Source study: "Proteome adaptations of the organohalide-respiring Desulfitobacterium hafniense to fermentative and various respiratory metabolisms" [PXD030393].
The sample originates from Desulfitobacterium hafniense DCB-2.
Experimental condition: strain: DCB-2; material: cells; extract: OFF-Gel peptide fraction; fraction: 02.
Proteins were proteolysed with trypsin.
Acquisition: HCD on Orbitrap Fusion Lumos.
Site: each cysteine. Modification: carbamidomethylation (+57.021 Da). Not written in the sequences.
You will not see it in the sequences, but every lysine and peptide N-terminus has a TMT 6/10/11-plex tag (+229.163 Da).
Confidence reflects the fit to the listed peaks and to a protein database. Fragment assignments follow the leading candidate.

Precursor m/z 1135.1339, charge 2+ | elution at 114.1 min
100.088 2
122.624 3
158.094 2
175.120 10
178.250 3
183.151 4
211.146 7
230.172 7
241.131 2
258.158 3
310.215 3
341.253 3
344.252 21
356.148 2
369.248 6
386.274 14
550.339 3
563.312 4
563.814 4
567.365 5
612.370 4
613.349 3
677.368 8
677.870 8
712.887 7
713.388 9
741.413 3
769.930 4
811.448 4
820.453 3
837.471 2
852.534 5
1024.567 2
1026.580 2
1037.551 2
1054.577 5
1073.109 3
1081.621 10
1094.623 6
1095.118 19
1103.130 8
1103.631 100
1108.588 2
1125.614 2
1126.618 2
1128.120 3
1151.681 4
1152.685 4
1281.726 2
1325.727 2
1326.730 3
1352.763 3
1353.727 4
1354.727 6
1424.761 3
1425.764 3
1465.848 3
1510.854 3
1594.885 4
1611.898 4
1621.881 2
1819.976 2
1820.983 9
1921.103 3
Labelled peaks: 386.274 b1; 175.120 y1; 713.388 b11++ isotope; 677.870 b10++ isotope; 1103.130 prec-CH4SO++; 677.368 b10++; 712.887 b11++; 230.172 cleaved tag; 1354.727 b10 isotope; 567.365 y5-CH4SO; 1054.577 b7; 852.534 y8-CH4SO; 1152.685 y11-CH4SO isotope; 1353.727 b10; 612.370 b3; 1151.681 y11-CH4SO; 741.413 b4; 1425.764 b11 isotope; 310.215 internal PLV; 258.158 y2-CH4SO; 820.453 y15-H2O++; 1326.730 a10 isotope; 1424.761 b11; 1026.580 a7; 356.148 internal PEE; 1126.618 prec-NH3++; 1125.614 b8; 1621.881 b13-NH3; 1325.727 a10; 837.471 b5-NH3; 1108.588 b8-NH3; 1037.551 b7-NH3; 158.094 y1-NH3
Assignment: RPEELAEAVEALTPLVM[Oxidation]R 0.90
PTMs: oxidation on M17; Error: +8.0 ppm; Share of listed intensity explained: 38%; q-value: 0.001; Source protein: Uroporphyrinogen decarboxylase (URO-D) domain-containing protein (Dhaf_0721, B8FVZ9); Residues: 207-224; Organism: Desulfitobacterium hafniense; Neutral mass: 2268.253 Da; Order taken from the database: P2-E3, L5-E7, V9-E10, L12-M17